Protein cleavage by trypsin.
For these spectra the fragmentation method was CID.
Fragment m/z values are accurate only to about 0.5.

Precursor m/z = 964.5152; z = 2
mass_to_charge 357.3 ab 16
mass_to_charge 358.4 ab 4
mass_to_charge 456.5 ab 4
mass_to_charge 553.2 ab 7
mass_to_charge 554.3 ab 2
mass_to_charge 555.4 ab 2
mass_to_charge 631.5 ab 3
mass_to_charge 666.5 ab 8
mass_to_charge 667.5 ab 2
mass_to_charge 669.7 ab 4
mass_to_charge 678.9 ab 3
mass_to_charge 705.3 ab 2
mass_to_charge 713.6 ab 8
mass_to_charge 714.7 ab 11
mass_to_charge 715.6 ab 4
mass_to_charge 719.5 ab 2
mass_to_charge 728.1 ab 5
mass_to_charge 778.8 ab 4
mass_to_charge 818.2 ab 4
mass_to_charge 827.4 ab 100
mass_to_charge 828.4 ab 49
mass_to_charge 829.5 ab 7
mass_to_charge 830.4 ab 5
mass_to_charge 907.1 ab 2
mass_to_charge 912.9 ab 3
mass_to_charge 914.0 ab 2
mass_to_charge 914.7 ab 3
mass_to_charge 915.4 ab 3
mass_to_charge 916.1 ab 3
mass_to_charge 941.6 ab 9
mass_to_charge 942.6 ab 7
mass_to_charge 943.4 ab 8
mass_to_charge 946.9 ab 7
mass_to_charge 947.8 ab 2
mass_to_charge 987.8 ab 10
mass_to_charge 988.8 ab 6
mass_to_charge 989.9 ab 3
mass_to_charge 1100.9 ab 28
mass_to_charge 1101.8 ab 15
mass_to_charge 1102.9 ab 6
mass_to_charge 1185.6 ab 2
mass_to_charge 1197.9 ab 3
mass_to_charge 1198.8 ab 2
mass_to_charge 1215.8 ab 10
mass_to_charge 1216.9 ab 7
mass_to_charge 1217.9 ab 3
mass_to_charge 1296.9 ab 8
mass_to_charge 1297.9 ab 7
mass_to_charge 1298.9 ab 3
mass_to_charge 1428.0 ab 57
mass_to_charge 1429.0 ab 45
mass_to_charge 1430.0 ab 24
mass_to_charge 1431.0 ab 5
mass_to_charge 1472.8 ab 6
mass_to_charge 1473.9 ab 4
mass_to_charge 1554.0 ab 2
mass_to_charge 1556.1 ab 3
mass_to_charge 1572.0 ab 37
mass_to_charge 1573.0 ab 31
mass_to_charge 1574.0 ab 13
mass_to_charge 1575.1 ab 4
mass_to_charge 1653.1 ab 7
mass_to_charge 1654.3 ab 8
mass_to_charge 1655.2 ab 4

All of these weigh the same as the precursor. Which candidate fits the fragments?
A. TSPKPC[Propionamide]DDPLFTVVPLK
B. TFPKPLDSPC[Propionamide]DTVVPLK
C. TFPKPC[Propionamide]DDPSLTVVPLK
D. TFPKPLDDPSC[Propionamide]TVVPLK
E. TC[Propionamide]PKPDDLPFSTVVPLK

TC[Propionamide]PKPDDLPFSTVVPLK (E). b and y ions with a match: 8 for A, 8 for B, 8 for C, 10 for D and 19 for E.

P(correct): 0.90
Peak assignments: 357.3: y3, 358.4: y3+i, 456.5: y4, 713.6: b6, 714.7: y13(2+), 778.8: y14(2+), 827.4: y15(2+), 941.6: b8, 987.8: y9, 988.8: y9+i, 1100.9: y10, 1101.8: y10+i, 1185.6: b10, 1197.9: y11-H2O, 1215.8: y11, 1216.9: y11+i, 1428.0: y13, 1429.0: y13+i, 1472.8: b13, 1473.9: b13+i, 1554.0: b14-H2O, 1556.1: y14, 1572.0: b14, 1573.0: b14+i, 1653.1: y15, 1654.3: y15+i